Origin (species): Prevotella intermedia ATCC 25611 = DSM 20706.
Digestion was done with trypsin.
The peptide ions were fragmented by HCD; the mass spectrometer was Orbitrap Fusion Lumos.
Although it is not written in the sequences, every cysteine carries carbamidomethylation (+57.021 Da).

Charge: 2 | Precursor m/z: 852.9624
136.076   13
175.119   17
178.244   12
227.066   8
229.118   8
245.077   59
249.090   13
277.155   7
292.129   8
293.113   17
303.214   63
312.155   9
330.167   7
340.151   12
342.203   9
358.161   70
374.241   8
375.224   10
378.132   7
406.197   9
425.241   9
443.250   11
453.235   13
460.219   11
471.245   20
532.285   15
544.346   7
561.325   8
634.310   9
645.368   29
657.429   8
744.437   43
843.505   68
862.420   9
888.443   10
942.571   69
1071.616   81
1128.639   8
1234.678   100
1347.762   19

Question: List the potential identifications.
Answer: EDLLYEVVVLNDKR [very strong]

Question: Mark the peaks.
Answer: 136.076 [Y immonium], 175.119 [y1], 227.066 [b2-18], 229.118 [DL internal], 245.077 [b2], 277.155 [LY internal], 293.113 [YE internal], 303.214 [y2], 330.167 [a3], 340.151 [b3-18], 342.203 [DLL internal], 358.161 [b3], 406.197 [LYE internal], 443.250 [a4], 453.235 [b4-18], 471.245 [b4], 532.285 [y4], 634.310 [b5], 645.368 [y5], 744.437 [y6], 843.505 [y7], 862.420 [b7], 942.571 [y8], 1071.616 [y9], 1234.678 [y10], 1347.762 [y11]
Apparently also in the isolation window: M[+15.9949]TEAQWDAVIAVNLK (2+), giving 249.090 [b2], 374.241 [y3], 378.132 [b3], 544.346 [y5], 657.429 [y6], 1128.639 [y10]